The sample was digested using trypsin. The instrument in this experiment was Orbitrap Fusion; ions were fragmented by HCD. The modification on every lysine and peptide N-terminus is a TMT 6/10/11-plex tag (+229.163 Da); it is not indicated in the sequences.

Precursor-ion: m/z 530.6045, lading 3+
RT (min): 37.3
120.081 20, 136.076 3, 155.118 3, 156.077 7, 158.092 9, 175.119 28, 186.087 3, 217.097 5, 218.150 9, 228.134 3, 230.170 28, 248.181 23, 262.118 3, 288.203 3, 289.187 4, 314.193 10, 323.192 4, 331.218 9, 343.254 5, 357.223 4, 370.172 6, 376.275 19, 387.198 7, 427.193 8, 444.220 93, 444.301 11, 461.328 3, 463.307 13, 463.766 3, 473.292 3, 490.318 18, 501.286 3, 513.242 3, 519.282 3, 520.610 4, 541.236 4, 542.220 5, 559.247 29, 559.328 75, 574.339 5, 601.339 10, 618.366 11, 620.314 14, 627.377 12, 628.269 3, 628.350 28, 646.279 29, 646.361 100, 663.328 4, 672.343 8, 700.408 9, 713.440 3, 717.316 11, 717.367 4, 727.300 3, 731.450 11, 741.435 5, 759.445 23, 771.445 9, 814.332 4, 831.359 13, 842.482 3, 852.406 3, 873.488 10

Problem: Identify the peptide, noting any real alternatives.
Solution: TLDSINASDGPDR
Certainty: almost certain

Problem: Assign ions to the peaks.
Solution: 646.36 = b4 | 444.22 = y4 | 559.33 = b3 | 559.25 = y5 | 646.28 = y6 | 628.35 = b4-H2O | 175.12 = y1 | 230.17 = intact tag | 759.45 = b5 | 831.36 = y8 | 444.30 = b2 | 731.45 = a5 | 717.32 = y7 | 618.37 = a4 | 873.49 = b6 | 331.22 = b1 | 158.09 = y1-NH3 | 427.19 = y4-NH3 | 387.20 = y3 | 370.17 = y3-NH3 | 542.22 = y5-NH3 | 741.44 = b5-H2O | 541.24 = y5-H2O | 814.33 = y8-NH3 | 186.09 = int. NA | 228.13 = int. IN | 628.27 = y6-H2O

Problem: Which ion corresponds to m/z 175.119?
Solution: At m/z 175.119: y1, corresponding to the last residue (R), charge 1+.

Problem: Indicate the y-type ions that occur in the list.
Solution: y1, y3, y4, y5, y6, y7 and y8.